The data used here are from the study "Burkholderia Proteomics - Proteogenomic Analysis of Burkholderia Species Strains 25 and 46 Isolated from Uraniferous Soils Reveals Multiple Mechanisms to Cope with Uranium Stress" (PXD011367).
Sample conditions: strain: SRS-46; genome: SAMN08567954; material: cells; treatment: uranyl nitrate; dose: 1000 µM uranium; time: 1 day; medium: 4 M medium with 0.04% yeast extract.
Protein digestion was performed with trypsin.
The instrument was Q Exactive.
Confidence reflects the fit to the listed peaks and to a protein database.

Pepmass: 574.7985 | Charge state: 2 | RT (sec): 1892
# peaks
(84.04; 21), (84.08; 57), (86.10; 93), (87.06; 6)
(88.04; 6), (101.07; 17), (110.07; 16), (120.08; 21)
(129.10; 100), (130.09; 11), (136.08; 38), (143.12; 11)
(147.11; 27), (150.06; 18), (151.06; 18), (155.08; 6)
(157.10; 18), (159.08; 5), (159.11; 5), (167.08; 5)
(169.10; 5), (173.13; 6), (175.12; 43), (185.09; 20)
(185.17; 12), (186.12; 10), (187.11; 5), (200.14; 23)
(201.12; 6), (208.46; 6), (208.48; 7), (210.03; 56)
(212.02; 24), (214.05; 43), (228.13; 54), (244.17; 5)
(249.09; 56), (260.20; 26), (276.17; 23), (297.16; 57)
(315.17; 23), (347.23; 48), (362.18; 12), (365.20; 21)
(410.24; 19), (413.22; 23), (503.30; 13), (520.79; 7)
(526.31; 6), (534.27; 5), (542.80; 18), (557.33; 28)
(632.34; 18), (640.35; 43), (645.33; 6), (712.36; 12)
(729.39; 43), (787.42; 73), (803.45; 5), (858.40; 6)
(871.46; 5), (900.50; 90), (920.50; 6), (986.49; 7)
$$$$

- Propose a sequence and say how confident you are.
  TM(+15.99)LFNIHTR
ID confidence: very high

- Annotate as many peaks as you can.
  86.10: imm. L/I | 87.06: imm. N | 110.07: imm. H | 120.08: imm. F | 175.12: y(1) | 185.09: b(2)-64 | 249.09: b(2) | 276.17: y(2) | 362.18: b(3) | 413.22: y(3) | 526.31: y(4) | 542.80: prec-64^2+ | 640.35: y(5) | 787.42: y(6) | 900.50: y(7)

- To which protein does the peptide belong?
  Glycerol kinase (glpK, A0A0J5XDW6, Burkholderia cepacia), residues 189 to 197.

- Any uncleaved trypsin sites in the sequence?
  No missed sites.

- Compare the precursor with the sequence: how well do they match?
  The deviation from the calculated m/z of 574.7977 is +1.4 ppm.

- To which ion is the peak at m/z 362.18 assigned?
  The signal at m/z 362.18 is annotated b(3): the first 3 residues (TML), charge 1+.